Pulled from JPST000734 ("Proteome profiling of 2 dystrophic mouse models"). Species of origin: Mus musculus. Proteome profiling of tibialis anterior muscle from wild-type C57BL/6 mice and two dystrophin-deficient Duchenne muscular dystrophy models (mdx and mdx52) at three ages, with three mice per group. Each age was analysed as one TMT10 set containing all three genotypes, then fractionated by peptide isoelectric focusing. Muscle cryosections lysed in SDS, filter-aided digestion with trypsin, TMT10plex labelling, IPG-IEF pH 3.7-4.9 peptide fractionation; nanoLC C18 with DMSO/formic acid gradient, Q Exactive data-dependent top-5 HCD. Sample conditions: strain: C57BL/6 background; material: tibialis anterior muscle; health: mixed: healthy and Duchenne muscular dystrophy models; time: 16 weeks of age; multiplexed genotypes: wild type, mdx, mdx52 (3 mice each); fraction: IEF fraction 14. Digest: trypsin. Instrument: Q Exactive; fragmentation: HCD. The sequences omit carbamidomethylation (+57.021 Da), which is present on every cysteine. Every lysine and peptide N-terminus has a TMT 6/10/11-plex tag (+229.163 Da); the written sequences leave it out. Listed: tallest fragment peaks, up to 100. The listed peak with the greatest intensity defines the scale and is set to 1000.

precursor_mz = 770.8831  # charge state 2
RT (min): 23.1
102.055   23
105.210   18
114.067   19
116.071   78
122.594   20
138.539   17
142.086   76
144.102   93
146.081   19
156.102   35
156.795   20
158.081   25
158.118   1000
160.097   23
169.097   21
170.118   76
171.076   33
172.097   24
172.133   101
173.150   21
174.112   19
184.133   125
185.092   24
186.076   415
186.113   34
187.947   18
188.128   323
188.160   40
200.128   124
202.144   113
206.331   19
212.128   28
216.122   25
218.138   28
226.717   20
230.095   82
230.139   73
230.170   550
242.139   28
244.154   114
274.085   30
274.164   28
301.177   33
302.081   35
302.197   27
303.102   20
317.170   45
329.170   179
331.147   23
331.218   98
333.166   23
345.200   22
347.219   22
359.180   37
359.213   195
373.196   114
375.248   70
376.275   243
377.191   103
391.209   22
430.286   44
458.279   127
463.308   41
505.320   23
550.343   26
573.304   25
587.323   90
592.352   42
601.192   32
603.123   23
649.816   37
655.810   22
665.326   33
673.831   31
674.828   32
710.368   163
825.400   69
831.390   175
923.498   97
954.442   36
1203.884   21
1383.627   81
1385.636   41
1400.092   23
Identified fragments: 376.28 is y1 +K, 463.31 is y2 +S, 550.34 is y3 +S, 710.37 is y4 +C, 825.40 is y5 +D, 954.44 is y6 +E, 359.21 is b1 +E, 458.28 is b2 +V, 587.32 is b3 +E, 831.39 is b5 +ED, 331.22 is a1, 430.29 is a2, 102.06 is imm. E, 230.17 is tag ion
Matches: {"EVEEDCSSK": "99%"}
Mods: only the fixed ones | Formula: C57[13C]8H107N13[15N]2O25S | Matched intensity: 28% | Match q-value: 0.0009 | Protein's organism: Mus musculus | Observed mass: 1539.752 Da | Residues the ladder does not order: none